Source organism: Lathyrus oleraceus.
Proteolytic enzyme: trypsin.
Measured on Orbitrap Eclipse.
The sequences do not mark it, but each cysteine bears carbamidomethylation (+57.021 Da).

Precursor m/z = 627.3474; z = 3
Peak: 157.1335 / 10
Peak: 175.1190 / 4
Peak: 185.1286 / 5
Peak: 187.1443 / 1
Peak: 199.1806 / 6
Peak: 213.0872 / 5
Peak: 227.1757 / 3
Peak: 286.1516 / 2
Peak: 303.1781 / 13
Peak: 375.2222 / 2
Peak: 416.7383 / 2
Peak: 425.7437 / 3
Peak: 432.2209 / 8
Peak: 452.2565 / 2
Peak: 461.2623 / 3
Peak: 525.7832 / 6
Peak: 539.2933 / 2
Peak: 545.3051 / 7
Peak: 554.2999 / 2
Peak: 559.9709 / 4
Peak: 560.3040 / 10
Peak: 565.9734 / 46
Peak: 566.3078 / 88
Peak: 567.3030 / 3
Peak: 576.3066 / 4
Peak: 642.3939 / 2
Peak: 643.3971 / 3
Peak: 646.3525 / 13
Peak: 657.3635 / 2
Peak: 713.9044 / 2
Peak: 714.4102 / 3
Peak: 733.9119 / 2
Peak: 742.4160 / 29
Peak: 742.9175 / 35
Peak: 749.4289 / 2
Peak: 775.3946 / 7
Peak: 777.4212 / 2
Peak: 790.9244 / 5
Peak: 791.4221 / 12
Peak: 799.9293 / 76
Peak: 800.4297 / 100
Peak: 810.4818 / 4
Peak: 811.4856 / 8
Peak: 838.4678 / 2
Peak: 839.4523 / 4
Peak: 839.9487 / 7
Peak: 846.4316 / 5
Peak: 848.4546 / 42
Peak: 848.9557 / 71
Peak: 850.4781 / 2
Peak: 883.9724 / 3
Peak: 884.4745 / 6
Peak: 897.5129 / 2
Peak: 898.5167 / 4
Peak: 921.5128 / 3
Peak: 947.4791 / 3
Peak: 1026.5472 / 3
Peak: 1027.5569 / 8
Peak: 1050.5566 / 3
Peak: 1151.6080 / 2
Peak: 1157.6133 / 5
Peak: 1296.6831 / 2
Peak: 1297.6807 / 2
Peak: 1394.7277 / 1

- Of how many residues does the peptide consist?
  Length: 17 residues.

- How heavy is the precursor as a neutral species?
  Applying (m/z − 1.00728) × 3 yields 1879.020 Da.

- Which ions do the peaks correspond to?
  y_1 +R (175.1190) | y_2 +Q (303.1781) | y_3 +E (432.2209) | y_4 +I (545.3051) | y_5 +T (646.3525) | y_6 +E (775.3946) | y_7 +A (846.4316) | y_8 +T (947.4791) | y_10 +PL (1157.6133) | y_11 2+ +R (657.3635) | y_12 2+ +I (713.9044) | y_13 2+ +G (742.4160) | y_14 2+ +N[Deamidated] (799.9293) | y_15 2+ +P (848.4546) | y_15 3+ (565.9734) | y_16 2+ +A (883.9724) | b_2 +IA (185.1286) | y_2-NH3 (286.1516) | y_11-NH3 (1296.6831) | y_14-H2O 2+ (790.9244) | y_14-NH3 2+ (791.4221) | y_15-H2O 2+ (839.4523) | y_15-NH3 2+ (839.9487) | a_2 (157.1335) | internal-PN[Deamidated]GIR (539.2933) | y_15 3+ 13C (566.3078) | y_12 2+ 13C (714.4102) | y_13 2+ 13C (742.9175) | y_14 2+ 13C (800.4297) | y_15 2+ 13C (848.9557) | y_16 2+ 13C (884.4745) | y_11-NH3 13C (1297.6807)

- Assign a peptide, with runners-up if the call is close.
  - IAPN[Deamidated]GIRPLTAETIEQR | 98%